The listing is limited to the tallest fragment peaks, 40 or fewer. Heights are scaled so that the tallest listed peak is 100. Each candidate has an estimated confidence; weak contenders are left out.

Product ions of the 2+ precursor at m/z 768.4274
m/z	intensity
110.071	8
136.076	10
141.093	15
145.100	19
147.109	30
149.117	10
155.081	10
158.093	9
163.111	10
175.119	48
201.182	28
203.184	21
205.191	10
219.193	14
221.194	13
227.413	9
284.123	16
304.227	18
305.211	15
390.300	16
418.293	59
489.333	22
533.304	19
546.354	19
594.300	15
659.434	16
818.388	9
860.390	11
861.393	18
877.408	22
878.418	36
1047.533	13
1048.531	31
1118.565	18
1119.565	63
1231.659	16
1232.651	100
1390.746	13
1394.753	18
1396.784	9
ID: [iTRAQ8plex]-LAGLPGEYQQR
P(correct): 99%
Chemical formula: C61[13C]7H110N19[15N]O20
Explained intensity: 36%
Backbone bonds with an ion: 6 of 10
Precursor neutral mass: 1534.840 Da
Peaks accounted for:
- 175.119: y1
- 594.300: y4
- 877.408: y7
- 1047.533: y9
- 1118.565: y10
- 418.293: b1
- 489.333: b2
- 546.354: b3
- 659.434: b4
- 158.093: y1-NH3
- 860.390: y7-NH3
- 390.300: a1
- 284.123: internal PGE
- 136.076: imm Y
- 305.211: tag ion

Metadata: The sample analysed here came from Capra hircus. Conditions of this sample: strain: Anhui white goat; material: ovary; itraq mix: prepubertal and pubertal ovaries. The proteins had been digested by trypsin. MS/MS acquired on Q Exactive HF.